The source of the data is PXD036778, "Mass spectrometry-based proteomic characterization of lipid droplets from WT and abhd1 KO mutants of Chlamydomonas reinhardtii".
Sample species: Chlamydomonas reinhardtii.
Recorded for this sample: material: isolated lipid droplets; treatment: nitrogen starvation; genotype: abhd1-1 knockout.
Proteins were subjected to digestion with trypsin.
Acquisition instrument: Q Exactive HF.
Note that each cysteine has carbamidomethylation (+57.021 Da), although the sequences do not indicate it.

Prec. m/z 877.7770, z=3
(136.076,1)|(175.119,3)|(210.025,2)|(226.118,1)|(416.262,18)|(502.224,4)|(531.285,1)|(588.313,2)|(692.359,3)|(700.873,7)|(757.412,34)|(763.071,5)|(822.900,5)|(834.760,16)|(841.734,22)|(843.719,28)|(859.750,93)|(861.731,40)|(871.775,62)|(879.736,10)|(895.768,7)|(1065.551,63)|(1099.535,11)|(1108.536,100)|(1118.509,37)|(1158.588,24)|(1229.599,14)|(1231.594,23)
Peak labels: {"y1 +R": 175.119, "y3 +IQ": 416.262, "y4 +D": 531.285, "y9²⁺": 588.313, "y11²⁺ +PQ": 700.873, "y12²⁺ +L": 757.412, "y17²⁺": 1065.551, "y20³⁺ +SER": 834.760, "b4": 502.224, "b9": 1118.509, "b10 +L": 1231.594, "b18²⁺": 1108.536, "y9-NH3": 1158.588, "y11-NH3²⁺": 692.359, "b18-H2O²⁺": 1099.535, "p-H2O³⁺": 871.775, "internal PQ": 226.118, "imm Y": 136.076}
Candidates, best first:
  ESERPNYLELPQPVRYEDIQR | strong
Mods: none | Precursor mass error: +0.1 ppm | From protein: Uncharacterized protein (CHLRE_10g424450v5, A8ICB0) | Taxon: Chlamydomonas reinhardtii | Order not fixed by the main ion series: S2-R4, P5-E9, P11-Q12, P13-E17, I19-Q20